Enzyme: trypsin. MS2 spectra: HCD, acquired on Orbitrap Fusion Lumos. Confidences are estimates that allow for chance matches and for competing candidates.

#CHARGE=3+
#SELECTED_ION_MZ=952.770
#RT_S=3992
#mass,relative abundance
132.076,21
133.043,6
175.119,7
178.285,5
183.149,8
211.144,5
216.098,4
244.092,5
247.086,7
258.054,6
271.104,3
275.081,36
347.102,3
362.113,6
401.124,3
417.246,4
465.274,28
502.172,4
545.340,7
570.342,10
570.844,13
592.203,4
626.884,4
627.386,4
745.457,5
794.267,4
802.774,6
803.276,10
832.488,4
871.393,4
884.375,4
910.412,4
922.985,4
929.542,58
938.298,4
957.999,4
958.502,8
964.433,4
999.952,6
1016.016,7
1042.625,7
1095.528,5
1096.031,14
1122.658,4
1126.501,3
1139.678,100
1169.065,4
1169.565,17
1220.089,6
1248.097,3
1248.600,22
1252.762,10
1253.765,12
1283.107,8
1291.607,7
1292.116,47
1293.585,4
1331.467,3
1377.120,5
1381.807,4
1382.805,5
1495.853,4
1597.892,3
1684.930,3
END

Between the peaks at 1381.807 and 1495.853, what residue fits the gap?
The peaks are 114.046 apart, matching asparagine (N) with residue mass 114.043.

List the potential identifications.
NC[Carbamidomethyl]SGTFC[Carbamidomethyl]DAC[Carbamidomethyl]STNELPLPSSIKLER - confident, 99%

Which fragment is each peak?
m/z 175.119: y1
m/z 417.246: y3
m/z 545.340: y4
m/z 745.457: y6
m/z 832.488: y7
m/z 929.542: y8
m/z 465.274: y8(2+)
m/z 1042.625: y9
m/z 1139.678: y10
m/z 570.342: y10(2+)
m/z 1252.762: y11
m/z 626.884: y11(2+)
m/z 1381.807: y12
m/z 1495.853: y13
m/z 957.999: y17(2+)
m/z 1095.528: y19(2+)
m/z 1169.065: y20(2+)
m/z 1248.097: y22(2+)
m/z 1291.607: y23(2+)
m/z 275.081: b2
m/z 362.113: b3
m/z 1122.658: y10-17
m/z 1283.107: y23-17(2+)
m/z 258.054: b2-17
m/z 401.124: b4-18
m/z 502.172: b5-18
m/z 247.086: a2
m/z 183.149: internal LP-28
m/z 211.144: internal LP
m/z 216.098: internal TN
m/z 244.092: internal NE
m/z 347.102: internal C[Carbamidomethyl]DA
m/z 133.043: C(cam) immonium
m/z 570.844: y10(2+) 13C
m/z 627.386: y11(2+) 13C
m/z 958.502: y17(2+) 13C
m/z 1253.765: y11 13C
m/z 1382.805: y12 13C